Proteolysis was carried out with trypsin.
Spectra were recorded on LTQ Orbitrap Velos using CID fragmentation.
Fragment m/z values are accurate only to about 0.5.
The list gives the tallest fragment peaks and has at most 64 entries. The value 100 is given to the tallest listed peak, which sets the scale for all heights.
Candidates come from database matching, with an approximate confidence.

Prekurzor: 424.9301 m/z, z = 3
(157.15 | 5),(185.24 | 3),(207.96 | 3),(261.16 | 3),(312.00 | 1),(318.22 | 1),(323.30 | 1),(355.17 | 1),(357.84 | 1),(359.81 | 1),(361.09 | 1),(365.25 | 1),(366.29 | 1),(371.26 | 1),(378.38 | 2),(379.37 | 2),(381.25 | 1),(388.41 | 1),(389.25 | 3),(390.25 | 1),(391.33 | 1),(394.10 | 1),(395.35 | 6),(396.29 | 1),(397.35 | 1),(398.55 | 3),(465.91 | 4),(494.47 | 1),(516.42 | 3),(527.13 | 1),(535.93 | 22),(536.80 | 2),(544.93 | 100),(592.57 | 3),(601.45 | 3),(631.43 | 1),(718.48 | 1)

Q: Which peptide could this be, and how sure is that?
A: ALGTLVSHVTLR[+6.0201]
ID confidence: near certain

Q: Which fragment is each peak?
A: 157.15 is a2, 185.24 is b2, 395.35 is y3, 396.29 is y3 M+1, 465.91 is y8^2+, 516.42 is y9^2+, 535.93 is y10-H2O^2+, 544.93 is y10^2+, 592.57 is y11-H2O^2+, 601.45 is y11^2+

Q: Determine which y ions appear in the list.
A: y3, y8, y9, y10 and y11.

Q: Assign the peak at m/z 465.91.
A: The identity of the m/z 465.91 peak is y8^2+: the last 8 residues (LVSHVTLR), charge 2+.